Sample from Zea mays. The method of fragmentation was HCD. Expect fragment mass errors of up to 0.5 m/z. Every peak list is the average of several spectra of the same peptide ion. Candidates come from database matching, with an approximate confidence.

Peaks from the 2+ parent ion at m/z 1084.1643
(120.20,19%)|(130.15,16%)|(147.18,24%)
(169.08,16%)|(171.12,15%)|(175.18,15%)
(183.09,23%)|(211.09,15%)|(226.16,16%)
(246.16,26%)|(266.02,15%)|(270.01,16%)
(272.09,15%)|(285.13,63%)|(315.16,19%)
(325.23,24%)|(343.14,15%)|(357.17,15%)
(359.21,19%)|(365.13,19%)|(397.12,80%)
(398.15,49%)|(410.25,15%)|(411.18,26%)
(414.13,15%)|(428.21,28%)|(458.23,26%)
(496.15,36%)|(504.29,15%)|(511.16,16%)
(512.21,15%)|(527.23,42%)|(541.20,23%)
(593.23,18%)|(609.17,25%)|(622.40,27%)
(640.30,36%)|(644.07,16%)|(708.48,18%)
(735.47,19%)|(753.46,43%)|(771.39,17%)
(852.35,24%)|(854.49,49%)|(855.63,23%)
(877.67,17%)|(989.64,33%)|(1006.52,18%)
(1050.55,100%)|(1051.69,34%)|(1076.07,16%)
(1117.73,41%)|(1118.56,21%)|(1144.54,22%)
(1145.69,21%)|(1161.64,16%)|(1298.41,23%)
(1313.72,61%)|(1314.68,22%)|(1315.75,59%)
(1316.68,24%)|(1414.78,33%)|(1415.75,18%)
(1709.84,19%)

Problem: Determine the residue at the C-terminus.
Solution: Lysine, K.

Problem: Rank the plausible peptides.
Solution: {"VATAALLLVHQPVPLADVLVK": "99%"}

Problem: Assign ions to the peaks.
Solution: 147.18 -> y1; 246.16 -> y2; 359.21 -> y3; 458.23 -> y4; 854.49 -> y8; 1050.55 -> y10; 1315.75 -> y12; 1414.78 -> y13; 877.67 -> y16++; 171.12 -> b2; 272.09 -> b3; 343.14 -> b4; 414.13 -> b5; 527.23 -> b6; 640.30 -> b7; 753.46 -> b8; 989.64 -> b10; 1117.73 -> b11; 1313.72 -> b13; 1709.84 -> b17; 1161.64 -> y11-NH3; 325.23 -> b4-H2O; 622.40 -> b7-H2O; 735.47 -> b8-H2O; 315.16 -> a4; 1076.07 -> parent-NH3++; 855.63 -> y8 13C; 1051.69 -> y10 13C; 1118.56 -> b11 13C; 1314.68 -> b13 13C; 1316.68 -> y12 13C; 1415.75 -> y13 13C

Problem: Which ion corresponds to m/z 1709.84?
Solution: The ion observed at m/z 1709.84 is b17. It represents the first 17 residues (VATAALLLVHQPVPLAD), charge 1+.